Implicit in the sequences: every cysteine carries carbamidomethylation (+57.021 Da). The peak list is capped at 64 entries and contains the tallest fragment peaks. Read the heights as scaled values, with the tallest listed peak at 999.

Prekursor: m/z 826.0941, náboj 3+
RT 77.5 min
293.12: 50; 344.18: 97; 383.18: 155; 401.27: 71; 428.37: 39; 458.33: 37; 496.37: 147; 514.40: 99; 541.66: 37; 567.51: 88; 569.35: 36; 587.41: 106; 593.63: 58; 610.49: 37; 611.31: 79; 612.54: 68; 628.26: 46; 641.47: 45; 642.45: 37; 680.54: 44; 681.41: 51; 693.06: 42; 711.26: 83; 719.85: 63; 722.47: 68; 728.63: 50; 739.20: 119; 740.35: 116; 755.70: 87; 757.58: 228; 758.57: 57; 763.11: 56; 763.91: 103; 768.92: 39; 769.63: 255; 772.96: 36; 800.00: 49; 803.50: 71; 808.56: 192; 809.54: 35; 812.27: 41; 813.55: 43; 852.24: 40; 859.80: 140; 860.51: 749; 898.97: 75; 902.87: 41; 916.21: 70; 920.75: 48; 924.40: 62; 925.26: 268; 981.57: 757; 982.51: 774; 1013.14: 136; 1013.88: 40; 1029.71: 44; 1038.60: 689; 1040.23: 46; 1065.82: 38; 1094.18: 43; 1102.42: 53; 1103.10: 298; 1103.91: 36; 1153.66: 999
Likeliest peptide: AVTELNEPLSNEDRN(deam)LLSVAYK, 45% / AVTELNEPLSN(deam)EDRNLLSVAYK, 35%
Localization is not certain.
Precursor neutral mass: 2475.260 Da
Peak annotations (top candidate): b_4 401.27, b_5-H2O 496.37, b_5 514.40, y_5 567.51, b_6-H2O 610.49, y_6 680.54, y_13^2 755.70, b_7 757.58, b_7 iso1 758.57, y_20^3 769.63, y_14^2 812.27, y_15^2 860.51, y_16^2 925.26, y_17^2 981.57, y_18^2 1038.60, y_19^2 1103.10, y_20^2 1153.66

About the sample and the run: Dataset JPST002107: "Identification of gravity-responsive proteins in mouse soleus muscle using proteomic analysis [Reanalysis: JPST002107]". Sample species: Mus musculus. Protease: trypsin. The mass spectrometer used was LTQ Orbitrap Elite, with CID as the fragmentation method. The fragment scans are low resolution (about ±0.5 m/z).